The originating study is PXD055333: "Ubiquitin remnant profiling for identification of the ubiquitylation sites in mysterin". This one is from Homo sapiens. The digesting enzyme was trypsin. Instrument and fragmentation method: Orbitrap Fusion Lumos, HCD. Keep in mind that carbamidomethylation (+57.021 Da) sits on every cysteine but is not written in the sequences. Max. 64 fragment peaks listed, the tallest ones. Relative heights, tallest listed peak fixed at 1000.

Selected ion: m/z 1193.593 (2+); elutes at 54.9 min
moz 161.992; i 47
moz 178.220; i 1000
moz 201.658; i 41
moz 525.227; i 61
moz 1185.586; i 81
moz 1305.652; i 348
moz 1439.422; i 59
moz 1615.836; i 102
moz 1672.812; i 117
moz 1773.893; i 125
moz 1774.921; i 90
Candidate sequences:
1. GAEAANVTGPGGVPVQGSK[GG]YAADR, 0.60
Precursor neutral mass: 2385.171 Da
Marked peaks: 1305.652: y11, 1615.836: y15, 1672.812: y16, 1773.893: y17